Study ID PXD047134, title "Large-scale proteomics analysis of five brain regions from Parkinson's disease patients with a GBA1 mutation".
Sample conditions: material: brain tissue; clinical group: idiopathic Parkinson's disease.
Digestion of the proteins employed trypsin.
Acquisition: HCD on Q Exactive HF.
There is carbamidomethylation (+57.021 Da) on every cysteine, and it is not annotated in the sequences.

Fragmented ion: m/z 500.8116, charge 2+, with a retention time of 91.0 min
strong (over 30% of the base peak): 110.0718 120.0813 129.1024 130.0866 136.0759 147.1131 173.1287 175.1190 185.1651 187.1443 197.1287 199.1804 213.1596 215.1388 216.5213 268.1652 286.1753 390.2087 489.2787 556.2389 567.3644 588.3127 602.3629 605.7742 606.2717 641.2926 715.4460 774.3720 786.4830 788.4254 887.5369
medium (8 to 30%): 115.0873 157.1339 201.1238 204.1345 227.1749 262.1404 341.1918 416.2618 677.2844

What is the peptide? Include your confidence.
ITALLVAGSR
Confidence in the match: 99%

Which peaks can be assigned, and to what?
| m/z | ion |
|---|---|
| 786.48 | y8 |
| 602.36 | y6 |
| 489.28 | y5 |
| 268.17 | b3-H2O |
| 197.13 | b2-H2O |
| 187.14 | a2 |
| 215.14 | b2 |
| 715.45 | y7 |
| 175.12 | y1 |
| 286.18 | b3 |
| 390.21 | y4 |
| 887.54 | y9 |

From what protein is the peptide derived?
C-Jun-amino-terminal kinase-interacting protein 3 (MAPK8IP3, Q9UPT6), residues 1147 to 1156.

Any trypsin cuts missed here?
Missed sites: 0.